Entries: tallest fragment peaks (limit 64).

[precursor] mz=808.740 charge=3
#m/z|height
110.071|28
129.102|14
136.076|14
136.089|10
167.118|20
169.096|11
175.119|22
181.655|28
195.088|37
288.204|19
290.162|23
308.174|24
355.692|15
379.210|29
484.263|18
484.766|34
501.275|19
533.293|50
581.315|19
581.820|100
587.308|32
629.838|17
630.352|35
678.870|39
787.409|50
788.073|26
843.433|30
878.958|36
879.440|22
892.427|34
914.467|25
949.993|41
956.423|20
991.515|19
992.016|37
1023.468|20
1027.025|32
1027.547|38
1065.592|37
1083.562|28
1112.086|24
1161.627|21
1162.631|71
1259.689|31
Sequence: HGLAM[+15.9949]AAAGAGIVDVGGESSRPGATR
Match probability: 90%
Matched intensity: 30%
Cleavages seen: 10 of 25
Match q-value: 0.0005
Protein match: Dihydropteroate synthase (folP1, P9WND1)
Residues: 34-59
Species: Mycobacterium tuberculosis
Ions assigned: y1 = 175.12, y5 = 501.28, y12 2+ = 587.31, y18 2+ = 843.43, y19 2+ = 878.96, y20 2+ = 914.47, y21 2+ = 949.99, b2 = 195.09, b3 = 308.17, b4 = 379.21, b3-H2O = 290.16, precursor-CH4SO 3+ = 787.41, immonium H = 110.07

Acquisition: The sample was taken from Mycobacterium tuberculosis H37Rv. Peptides were produced with trypsin as the protease. Instrument | Orbitrap Eclipse.